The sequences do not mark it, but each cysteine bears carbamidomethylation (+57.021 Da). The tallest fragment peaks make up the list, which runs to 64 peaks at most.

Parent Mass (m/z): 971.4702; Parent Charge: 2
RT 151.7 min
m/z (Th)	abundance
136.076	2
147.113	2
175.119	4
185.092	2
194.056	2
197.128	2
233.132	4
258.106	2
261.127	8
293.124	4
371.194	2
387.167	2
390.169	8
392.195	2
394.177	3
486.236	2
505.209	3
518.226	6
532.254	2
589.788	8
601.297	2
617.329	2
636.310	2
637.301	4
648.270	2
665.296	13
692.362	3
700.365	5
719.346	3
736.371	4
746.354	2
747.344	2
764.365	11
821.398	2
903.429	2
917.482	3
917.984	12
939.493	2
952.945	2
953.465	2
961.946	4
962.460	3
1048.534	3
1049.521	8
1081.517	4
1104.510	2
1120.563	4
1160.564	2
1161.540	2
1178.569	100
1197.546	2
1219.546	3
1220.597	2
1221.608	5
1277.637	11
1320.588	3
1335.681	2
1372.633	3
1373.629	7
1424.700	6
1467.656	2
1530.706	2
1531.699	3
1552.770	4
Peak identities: y(1) +R (175.119); y(6) (692.362); y(7) +E (821.398); y(9) +PY (1081.517); y(10) +P (1178.569); y(10)++ (589.788); y(11) +V (1277.637); y(12) +F (1424.700); y(13) +Q (1552.770); b(2) +M(+15.99)L (261.127); b(3) +E (390.169); b(4) +Q (518.226); b(5) +F (665.296); b(6) +V (764.365); y(9)-H2O++ (532.254); y(10)-H2O (1160.564); y(10)-NH3 (1161.540); b(2)-CH4SO (197.128); b(5)-CH4SO (601.297); b(5)-NH3 (648.270); b(6)-CH4SO (700.365); b(6)-H2O (746.354); b(6)-NH3 (747.344); b(9)-NH3 (1104.510); b(11)-NH3 (1320.588); a(2) (233.132); a(5) (637.301); a(6) (736.371); precursor-H2O++ (962.460); internal-EQ (258.106); internal-LEQ (371.194); imm(Y) (136.076)
Best candidate: M(+15.99)LEQFVPPYESTVTER
Confidence in the match: confident, 99%
Close rivals: n/a
Modifications: oxidation on M1
Elemental formula: C86H132N20O29S
Precursor error: +3.5 ppm
Intensity explained: 70%
Bond coverage: 9 of 15
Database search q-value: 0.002
Order not fixed by the main ion series: M1-L2, P8-Y9, S11-E15

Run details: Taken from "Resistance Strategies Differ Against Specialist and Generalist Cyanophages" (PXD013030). Conditions of this sample: organism: Synechococcus; treatment: cyanophage infection. Cleavage enzyme: trypsin. MS2 spectra: HCD, acquired on Q Exactive.